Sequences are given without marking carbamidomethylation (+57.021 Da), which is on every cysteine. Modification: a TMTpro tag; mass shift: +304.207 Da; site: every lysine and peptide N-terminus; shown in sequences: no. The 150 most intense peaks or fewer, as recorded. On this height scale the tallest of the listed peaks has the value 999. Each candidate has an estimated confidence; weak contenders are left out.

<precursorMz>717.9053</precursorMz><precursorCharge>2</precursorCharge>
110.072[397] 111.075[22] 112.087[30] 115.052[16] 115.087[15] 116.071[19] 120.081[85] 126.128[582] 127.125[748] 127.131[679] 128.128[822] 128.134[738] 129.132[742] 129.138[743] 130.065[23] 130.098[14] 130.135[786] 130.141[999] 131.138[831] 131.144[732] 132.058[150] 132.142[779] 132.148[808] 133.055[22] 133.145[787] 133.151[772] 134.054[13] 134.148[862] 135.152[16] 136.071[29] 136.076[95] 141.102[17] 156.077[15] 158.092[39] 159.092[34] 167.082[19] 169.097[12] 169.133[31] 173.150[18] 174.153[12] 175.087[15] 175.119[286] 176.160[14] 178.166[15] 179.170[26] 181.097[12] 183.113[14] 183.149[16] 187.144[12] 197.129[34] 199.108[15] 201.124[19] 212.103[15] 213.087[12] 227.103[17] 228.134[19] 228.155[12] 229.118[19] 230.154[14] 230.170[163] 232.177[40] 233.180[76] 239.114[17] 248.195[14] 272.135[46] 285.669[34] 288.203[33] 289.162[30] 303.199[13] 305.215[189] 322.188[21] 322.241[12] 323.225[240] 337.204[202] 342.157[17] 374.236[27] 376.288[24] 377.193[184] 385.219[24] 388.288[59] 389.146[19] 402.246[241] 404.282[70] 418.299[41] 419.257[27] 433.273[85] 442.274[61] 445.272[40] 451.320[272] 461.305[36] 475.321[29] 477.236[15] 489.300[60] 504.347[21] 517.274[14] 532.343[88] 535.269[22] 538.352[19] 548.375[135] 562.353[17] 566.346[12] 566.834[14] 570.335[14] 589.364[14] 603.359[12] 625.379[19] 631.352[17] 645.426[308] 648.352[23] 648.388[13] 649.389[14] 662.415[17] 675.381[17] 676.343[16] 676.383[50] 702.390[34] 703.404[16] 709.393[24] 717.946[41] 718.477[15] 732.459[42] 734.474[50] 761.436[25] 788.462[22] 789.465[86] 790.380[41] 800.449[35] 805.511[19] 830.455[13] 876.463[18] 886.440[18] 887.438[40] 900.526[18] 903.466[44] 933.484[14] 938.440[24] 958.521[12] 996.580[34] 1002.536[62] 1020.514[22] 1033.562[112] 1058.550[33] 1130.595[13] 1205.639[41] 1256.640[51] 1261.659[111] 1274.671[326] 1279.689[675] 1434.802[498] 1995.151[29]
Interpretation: QVLSWDINR (prob. 99%)
Share of listed intensity explained: 73%
Bonds covered: 8 of 8
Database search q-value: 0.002
Protein: Nuclear pore complex protein Nup133 (LOC103052318, A0A9F2WJY6)
Species: Python bivittatus
Observed mass: 1433.796 Da
What each peak is: 175.119 y1, 289.162 y2, 402.246 y3, 517.274 y4, 790.380 y6, 903.466 y7, 1002.536 y8, 433.273 b1, 532.343 b2, 645.426 b3, 732.459 b4, 1033.562 b6, 158.092 y1-NH3, 272.135 y2-NH3, 385.219 y3-NH3, 886.440 y7-NH3, 900.526 b5-H2O, 504.347 a2, 709.393 precursor-NH3^2, 1434.802 precursor, 389.146 int. SWD, 112.087 immonium R-NH3, 159.092 immonium W, 305.215 cleaved tag, 126.128 tag reporter, 127.125 tag reporter, 127.131 tag reporter, 128.128 tag reporter, 128.134 tag reporter, 129.132 tag reporter, 129.138 tag reporter, 130.135 tag reporter, 130.141 tag reporter, 131.138 tag reporter, 131.144 tag reporter, 132.142 tag reporter, 132.148 tag reporter, 133.145 tag reporter, 133.151 tag reporter, 134.148 tag reporter, 135.152 tag reporter

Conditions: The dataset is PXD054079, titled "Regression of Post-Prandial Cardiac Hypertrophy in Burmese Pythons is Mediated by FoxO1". The sample is from Python bivittatus. Digestion: trypsin. Instrument: Q Exactive HF-X. These are deconvoluted peaks, so an ion of higher charge, the precursor included, can appear at its 1+ m/z.